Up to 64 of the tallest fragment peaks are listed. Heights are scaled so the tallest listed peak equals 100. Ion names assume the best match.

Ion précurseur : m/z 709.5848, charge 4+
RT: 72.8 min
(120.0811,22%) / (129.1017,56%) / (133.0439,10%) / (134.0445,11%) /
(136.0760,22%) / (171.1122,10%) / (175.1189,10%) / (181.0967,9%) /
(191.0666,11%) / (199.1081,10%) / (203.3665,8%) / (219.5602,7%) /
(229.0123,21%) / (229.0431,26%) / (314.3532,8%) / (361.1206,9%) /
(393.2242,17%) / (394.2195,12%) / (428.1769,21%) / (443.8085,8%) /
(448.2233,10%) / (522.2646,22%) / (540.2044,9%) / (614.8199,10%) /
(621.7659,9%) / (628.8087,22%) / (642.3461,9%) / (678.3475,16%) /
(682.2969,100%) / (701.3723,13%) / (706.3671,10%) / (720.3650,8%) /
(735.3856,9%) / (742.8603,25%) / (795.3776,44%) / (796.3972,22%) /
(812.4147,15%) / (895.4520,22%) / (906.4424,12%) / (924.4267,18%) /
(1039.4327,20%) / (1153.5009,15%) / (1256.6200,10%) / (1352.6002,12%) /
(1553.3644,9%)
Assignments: 175.1189 (y1 +R), 393.2242 (y3 +AF), 522.2646 (y4 +E), 682.2969 (y5 +C[+57.0215]), 795.3776 (y6 +I), 924.4267 (y7 +E), 1039.4327 (y8 +D), 1153.5009 (y9 +N), 394.2195 (b3 +KHQ), 895.4520 (b7), 448.2233 (b7^2+), 1256.6200 (b10 +PTY), 628.8087 (b10^2+), 678.3475 (b11^2+ +V), 742.8603 (b12^2+ +E), 171.1122 (PT-CO internal), 181.0967 (PT-H2O internal), 199.1081 (PT internal), 428.1769 (PTND internal), 120.0811 (imm. F), 133.0439 (imm. C(cam)), 136.0760 (imm. Y)
Ranked matches:
* KHQPQEFPTYVEPTNDEIC[+57.0215]EAFR (probable)
Formula: C125H183N33O41S | Error: +4.6 ppm | Observed mass: 2834.310 Da | Residues whose order the peaks leave open: K1-Q3, P4-F7, P8-Y10, P13-T14, A21-F22

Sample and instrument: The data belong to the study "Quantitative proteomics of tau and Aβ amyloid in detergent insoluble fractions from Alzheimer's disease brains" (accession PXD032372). The sample was sourced from Homo sapiens. Sample details: material: frontal cortex; clinical group: Alzheimer's disease. The sample was digested using Lys-N. The spectra come from Orbitrap Eclipse, and fragmentation was by HCD.